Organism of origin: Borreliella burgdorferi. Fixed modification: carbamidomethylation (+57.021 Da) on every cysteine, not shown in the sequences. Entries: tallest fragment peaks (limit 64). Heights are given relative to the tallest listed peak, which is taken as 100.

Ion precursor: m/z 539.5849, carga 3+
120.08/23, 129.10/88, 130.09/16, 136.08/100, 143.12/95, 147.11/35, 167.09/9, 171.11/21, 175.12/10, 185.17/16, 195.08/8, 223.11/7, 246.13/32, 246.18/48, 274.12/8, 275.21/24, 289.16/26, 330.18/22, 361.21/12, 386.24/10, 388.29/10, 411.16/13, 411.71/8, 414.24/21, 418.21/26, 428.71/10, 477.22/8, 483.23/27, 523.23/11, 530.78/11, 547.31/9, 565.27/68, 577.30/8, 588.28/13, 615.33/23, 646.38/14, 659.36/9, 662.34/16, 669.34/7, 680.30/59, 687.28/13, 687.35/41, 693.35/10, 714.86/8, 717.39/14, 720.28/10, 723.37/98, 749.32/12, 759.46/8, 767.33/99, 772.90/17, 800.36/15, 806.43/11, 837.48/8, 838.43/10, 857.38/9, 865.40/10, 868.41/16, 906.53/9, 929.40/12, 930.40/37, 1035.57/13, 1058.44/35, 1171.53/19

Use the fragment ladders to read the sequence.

The precursor at m/z 539.5849, charge 3+, has a neutral mass of 1615.733 Da.

From a start of water plus a proton (19.018), the y ions read from the C-terminal end:
y1 175.12: +156.10 = R
y2 289.16: +114.04 = N
y3 418.21: +129.05 = E
y4 565.27: +147.06 = F
y5 680.30: +115.03 = D
y6 767.33: +87.03 = S
y7 930.40: +163.07 = Y
From the last y ion up to MH+: 686.34 = a stretch that the mass alone does not identify

We read the b series from the N-terminus, starting from a proton (1.007):
b2 274.12: +273.11 = a gap that may be C(+57.02) + L/I, or S + W (this step gives no order)
b 588.28: +314.16 = a gap that may be K + W (this step gives no order)
b 687.35: +99.07 = V

Result: <273.11><314.16>VYSDFENR, incomplete where a mass is shown.

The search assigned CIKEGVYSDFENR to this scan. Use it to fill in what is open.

273.11: C[Carbamidomethyl]I, 273.115 by calculation
314.16: KEG, 314.159 by calculation
Calculated mass 1615.730 Da; observed 1615.733 Da.

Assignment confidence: 99%
Ion assignments:
mz,ion
120.08,F immonium
136.08,Y immonium
175.12,y1+
246.13,a2+
274.12,b2+
289.16,y2+
414.24,KEGV internal
418.21,y3+
565.27,y4+
588.28,b5+
659.36,a6+
669.34,b6-H2O+
680.30,y5+
687.35,b6+
749.32,y6-H2O+
767.33,y6+
930.40,y7+